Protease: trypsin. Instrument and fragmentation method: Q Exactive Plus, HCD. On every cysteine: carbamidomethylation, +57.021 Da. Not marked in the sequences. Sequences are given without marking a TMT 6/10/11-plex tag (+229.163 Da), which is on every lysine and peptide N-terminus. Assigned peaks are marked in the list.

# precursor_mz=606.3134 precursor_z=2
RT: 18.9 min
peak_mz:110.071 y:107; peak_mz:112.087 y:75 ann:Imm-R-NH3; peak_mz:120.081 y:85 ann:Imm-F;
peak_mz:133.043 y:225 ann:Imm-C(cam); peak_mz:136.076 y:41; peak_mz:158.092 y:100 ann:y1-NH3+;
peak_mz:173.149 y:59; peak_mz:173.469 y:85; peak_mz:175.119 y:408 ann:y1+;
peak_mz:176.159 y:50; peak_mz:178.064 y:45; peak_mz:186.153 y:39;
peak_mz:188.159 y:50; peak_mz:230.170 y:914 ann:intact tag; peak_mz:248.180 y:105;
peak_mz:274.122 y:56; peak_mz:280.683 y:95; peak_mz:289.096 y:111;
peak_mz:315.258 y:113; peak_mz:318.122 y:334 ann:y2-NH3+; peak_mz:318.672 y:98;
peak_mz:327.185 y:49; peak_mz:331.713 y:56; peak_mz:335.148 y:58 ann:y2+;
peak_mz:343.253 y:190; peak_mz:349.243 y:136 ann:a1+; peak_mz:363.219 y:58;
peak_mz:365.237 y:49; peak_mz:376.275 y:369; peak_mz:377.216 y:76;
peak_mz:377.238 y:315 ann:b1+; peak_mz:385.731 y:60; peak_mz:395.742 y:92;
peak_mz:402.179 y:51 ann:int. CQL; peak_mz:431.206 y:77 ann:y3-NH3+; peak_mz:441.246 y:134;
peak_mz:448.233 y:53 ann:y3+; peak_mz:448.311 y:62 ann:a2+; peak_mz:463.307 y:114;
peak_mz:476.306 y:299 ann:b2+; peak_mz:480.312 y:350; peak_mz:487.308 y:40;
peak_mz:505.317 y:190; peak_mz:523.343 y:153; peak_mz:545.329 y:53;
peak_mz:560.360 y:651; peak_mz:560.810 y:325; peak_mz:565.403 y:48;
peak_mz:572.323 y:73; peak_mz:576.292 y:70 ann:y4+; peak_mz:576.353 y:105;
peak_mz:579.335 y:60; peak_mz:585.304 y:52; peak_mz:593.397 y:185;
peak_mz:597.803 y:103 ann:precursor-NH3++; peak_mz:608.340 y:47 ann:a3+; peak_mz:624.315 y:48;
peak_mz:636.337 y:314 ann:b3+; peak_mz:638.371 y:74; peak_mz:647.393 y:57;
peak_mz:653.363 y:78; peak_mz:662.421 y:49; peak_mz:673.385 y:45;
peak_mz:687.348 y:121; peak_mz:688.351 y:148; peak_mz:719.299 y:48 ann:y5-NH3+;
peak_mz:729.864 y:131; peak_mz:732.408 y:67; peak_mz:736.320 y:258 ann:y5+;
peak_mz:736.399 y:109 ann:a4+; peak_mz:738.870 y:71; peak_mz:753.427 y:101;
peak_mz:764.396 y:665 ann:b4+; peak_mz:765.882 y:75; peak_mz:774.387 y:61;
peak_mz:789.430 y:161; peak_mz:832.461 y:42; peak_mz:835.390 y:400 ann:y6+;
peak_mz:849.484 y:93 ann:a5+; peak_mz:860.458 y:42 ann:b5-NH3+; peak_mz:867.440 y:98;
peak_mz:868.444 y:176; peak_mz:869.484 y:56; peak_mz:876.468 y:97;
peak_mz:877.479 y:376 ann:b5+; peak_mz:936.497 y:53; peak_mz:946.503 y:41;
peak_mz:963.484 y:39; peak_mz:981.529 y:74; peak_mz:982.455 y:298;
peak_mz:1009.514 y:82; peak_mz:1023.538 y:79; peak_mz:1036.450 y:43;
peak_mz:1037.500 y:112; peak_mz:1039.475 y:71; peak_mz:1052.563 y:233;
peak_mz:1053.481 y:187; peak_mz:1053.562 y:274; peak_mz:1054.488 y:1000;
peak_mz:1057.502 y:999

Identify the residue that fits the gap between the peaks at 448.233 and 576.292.
Difference 128.059, in line with glutamine (Q) (residue mass 128.059).

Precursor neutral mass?
Applying (m/z − 1.00728) × 2 yields 1210.612 Da.

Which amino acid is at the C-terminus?
It is arginine (R).

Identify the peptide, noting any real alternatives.
FVCQLCR
Posterior probability: 0.99
Other possibilities: -
Probably mixed in: LHICQFGGDPSK (3+), giving y1+ 376.28, y2+ 463.31, b2+ 480.31, y3+ 560.36, b3+ 593.40, y5+ 732.41, b4+ 753.43, y6+ 789.43, y7+ 936.50